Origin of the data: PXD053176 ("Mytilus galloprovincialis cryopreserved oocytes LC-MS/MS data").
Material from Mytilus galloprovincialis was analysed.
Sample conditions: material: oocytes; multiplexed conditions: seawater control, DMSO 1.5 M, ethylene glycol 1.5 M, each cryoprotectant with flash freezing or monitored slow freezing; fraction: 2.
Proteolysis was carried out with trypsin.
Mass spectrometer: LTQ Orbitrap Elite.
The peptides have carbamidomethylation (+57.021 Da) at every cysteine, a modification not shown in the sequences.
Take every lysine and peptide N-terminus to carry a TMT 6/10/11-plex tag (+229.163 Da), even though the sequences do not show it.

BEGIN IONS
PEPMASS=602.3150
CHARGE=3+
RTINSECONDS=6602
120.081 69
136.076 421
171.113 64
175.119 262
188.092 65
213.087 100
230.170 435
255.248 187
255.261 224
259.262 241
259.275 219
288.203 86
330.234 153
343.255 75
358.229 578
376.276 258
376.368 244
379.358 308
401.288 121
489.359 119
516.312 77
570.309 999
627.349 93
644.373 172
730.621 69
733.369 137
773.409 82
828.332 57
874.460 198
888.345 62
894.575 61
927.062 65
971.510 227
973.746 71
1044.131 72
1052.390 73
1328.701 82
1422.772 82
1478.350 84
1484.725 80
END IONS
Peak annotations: imm(Y) (136.08); y1 (175.12); internal PD (213.09); intact tag (230.17); y2 (288.20); a1 (330.23); b1 (358.23); y3 (401.29); y4 (516.31); b3 (570.31); y5-NH3 (627.35); y5 (644.37); b4 (733.37); y6 (773.41); y7 (874.46); y8 (971.51)
Peptide call: QPDYTPTEQDILR - secure
Modifications: only the fixed ones; Theoretical neutral mass: 1803.9206 Da; Share of listed intensity explained: 59%; Bond coverage: 11 of 12; Organism: Mytilus galloprovincialis; Precursor neutral mass: 1803.923 Da; Residues the ladder does not order: P2-D3